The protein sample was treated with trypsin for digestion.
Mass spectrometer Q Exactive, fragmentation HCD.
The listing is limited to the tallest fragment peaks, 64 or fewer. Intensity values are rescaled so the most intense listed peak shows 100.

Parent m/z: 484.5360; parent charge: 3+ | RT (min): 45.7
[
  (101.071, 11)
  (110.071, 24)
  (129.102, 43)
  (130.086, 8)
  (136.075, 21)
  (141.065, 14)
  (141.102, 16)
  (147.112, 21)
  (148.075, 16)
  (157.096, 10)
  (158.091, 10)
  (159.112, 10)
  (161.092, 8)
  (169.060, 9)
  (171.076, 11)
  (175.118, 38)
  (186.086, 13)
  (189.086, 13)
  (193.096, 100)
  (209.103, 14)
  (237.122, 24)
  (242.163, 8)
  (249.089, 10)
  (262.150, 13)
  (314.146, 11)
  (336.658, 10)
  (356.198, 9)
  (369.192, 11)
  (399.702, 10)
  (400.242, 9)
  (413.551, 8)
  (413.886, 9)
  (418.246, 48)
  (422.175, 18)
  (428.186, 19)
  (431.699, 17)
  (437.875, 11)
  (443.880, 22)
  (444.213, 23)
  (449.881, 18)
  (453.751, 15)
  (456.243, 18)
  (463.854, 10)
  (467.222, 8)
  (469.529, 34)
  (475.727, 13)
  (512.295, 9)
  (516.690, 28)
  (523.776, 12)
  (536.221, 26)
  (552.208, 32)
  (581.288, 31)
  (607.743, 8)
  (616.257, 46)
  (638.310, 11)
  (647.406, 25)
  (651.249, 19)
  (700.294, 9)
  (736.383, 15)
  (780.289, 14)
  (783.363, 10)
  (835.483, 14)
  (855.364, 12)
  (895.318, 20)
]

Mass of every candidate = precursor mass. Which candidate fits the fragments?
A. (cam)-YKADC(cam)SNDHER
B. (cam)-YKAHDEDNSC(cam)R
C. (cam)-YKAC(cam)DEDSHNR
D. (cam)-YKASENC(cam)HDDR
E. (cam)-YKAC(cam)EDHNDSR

Choice B ((cam)-YKAHDEDNSC(cam)R).

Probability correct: 0.85
Explained peaks: y1 +R = 175.118, y3 +SC(cam) = 422.175, y4 +N = 536.221, y5 +D = 651.249, y6 +E = 780.289, y7 +D = 895.318, y8(2+) +H = 516.690, y9(2+) +A = 552.208, y10(2+) +K = 616.257, b5(2+) = 336.658, y1-17 = 158.091, y10-17(2+) = 607.743, a1 = 193.096, imm. H = 110.071, imm. Y = 136.075